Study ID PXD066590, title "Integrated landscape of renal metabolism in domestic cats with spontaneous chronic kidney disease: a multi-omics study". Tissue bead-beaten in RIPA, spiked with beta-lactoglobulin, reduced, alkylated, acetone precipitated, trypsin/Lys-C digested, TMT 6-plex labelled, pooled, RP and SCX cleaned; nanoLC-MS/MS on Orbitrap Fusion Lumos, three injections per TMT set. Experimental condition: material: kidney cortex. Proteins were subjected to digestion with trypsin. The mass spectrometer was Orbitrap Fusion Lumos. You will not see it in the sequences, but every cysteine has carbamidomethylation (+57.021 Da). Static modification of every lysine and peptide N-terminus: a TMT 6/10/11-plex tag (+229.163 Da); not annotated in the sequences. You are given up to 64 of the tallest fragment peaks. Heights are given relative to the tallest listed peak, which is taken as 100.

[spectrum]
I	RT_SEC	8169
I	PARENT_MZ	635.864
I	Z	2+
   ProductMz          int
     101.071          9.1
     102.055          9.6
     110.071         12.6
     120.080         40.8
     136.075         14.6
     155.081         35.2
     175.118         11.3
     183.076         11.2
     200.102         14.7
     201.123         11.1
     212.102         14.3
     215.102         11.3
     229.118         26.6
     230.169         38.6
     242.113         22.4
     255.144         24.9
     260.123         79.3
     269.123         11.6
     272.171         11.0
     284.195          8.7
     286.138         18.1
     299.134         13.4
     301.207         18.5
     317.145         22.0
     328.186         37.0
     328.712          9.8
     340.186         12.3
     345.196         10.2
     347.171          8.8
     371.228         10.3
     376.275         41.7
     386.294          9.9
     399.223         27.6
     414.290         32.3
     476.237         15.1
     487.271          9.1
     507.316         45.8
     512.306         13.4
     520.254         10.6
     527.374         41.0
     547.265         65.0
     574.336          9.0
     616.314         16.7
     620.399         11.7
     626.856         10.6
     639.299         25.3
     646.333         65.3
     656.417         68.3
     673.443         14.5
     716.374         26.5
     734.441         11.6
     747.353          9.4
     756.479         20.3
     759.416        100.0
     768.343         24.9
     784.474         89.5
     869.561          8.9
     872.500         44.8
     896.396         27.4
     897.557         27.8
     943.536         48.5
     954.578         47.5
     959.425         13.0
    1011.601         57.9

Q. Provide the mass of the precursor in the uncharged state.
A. Mass (neutral) 1269.713 Da, computed as (m/z − 1.00728) × 2.

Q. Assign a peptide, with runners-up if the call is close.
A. {"ALLEQLGGPGS": "confident"}

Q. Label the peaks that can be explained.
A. 784.474 = b5 | 260.123 = y3 | 656.417 = b4 | 1011.601 = b8 | 954.578 = b7 | 527.374 = b3 | 230.169 = cleaved tag | 414.290 = b2 | 897.557 = b6 | 242.113 = y3-18 | 317.145 = y4 | 756.479 = a5 | 301.207 = b1 | 212.102 = internal-GGP | 299.134 = y4-18 | 269.123 = internal-GGPG | 626.856 = prec-18^2 | 386.294 = a2 | 102.055 = Imm-E | 101.071 = Imm-Q | 869.561 = a6

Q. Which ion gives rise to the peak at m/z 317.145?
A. The m/z 317.145 peak is y4, meaning the last 4 residues (GPGS), charge 1+.

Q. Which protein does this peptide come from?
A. NLR family member X1 (NLRX1, A0ABI7XRU9), residues 1146 to 1156.

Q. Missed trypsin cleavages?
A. No site was missed.

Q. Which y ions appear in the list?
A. y3 and y4.